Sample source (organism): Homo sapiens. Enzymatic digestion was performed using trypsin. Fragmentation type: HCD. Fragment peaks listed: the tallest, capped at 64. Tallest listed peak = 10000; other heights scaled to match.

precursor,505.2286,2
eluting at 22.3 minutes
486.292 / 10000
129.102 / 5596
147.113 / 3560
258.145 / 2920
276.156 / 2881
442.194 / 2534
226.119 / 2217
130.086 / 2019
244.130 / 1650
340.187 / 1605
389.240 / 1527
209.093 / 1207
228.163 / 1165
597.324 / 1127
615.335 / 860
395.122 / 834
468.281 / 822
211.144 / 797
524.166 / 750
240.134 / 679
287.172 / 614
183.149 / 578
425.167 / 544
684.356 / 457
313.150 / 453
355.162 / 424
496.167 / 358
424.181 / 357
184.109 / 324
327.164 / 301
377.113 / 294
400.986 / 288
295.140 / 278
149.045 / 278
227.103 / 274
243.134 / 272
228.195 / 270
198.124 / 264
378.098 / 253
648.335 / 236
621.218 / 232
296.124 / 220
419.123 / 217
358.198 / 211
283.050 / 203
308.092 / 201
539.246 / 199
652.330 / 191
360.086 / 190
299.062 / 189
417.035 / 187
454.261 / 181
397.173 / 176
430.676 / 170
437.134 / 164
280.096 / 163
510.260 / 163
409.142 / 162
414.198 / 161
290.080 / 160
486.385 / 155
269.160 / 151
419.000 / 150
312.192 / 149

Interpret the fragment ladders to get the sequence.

The uncharged mass of the precursor at m/z 505.2286 (2+) is 1008.443 Da.

In the y series, reading runs from the C-terminus and begins at water plus a proton (19.018):
y1 147.113: +128.095 = K
y2 276.156: +129.043 = E
y3 389.240: +113.084 = L/I
y4 486.292: +97.052 = P
y5 615.335: +129.043 = E
The gap from the last y ion to the whole peptide (MH+) is 394.11, which corresponds to residues not identified by this step

The b series goes from the N-terminus, and its starting value is a proton (1.007):
b2 244.130: +243.123 = maybe D + K, or R + S; order not shown
b3 395.122: +150.992 = C(+47.98)
b4 524.166: +129.044 = E
b5 621.218: +97.052 = P
Going from the last b ion to the whole peptide (MH+ minus water): 370.22 = residues not identified by this step

These singly charged ions give only part of the sequence: [gap 243.123]C[Trioxidation]EPLEK. L stands for leucine or isoleucine, which have the same mass.

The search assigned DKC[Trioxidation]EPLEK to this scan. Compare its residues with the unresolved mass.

- DK: calculated 243.122, observed 243.123
Peptide mass: 1008.443 Da (calculated).

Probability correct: 90%
Peaks accounted for: y1-H2O at 129.102, y1-NH3 at 130.086, y1 at 147.113, internal PL-CO at 183.149, internal PL at 211.144, b2-H2O at 226.119, b2-NH3 at 227.103, internal LE at 243.134, b2 at 244.130, y2-H2O at 258.145, y2 at 276.156, internal KC[Trioxidation] at 280.096, internal EPL at 340.187, b3-H2O at 377.113, b3-NH3 at 378.098, y3 at 389.240, b3 at 395.122, internal KC[Trioxidation]E at 409.142, y4-H2O at 468.281, y4 at 486.292, b4 at 524.166, y5-H2O at 597.324, y5 at 615.335, b5 at 621.218